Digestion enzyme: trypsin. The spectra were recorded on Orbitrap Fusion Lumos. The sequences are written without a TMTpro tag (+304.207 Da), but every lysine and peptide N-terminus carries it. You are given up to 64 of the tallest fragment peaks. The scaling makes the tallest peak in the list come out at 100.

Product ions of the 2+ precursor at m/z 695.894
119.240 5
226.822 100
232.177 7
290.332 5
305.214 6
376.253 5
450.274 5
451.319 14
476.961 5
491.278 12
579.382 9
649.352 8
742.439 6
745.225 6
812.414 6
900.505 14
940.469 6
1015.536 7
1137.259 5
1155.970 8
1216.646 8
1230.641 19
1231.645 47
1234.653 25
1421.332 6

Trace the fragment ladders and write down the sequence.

Precursor neutral mass is 1389.773 Da (m/z 695.894, charge state 2+).

In the y series, reading runs from the C-terminus and begins at water plus a proton (19.018):
y1 451.319: +432.301 = K(+304.21)
y2 579.382: +128.063 = Q
y3 742.439: +163.057 = Y
y5 900.505: +158.066 = maybe A + S, or G + T; order not shown
y6 1015.536: +115.031 = D
Whole peptide (MH+) minus the last y ion: 375.24 = A with the terminal +304.21

b ladder as read from the N-terminus, with a proton (1.007) as the base:
b1 376.253: +375.246 = A with the terminal +304.21
b2 491.278: +115.025 = D
b4 649.352: +158.074 = maybe A + S, or G + T; order not shown
b5 812.414: +163.062 = Y
b6 940.469: +128.055 = Q
Last b ion to MH+ minus water: 432.30 = K(+304.21)

Combined: AD[158.074 Da]YQK. These steps give only the mass of each gap.

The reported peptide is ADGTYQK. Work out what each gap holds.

The gap of 158.074 is GT, calculated 158.069.
Total: 1389.775 Da calculated, 1389.773 Da from the precursor.

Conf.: almost certain, 99%
Peak annotations:
y1: 451.319
y2: 579.382
y3: 742.439
y5: 900.505
y6: 1015.536
b1: 376.253
b2: 491.278
b4: 649.352
b5: 812.414
b6: 940.469
tag ion: 305.214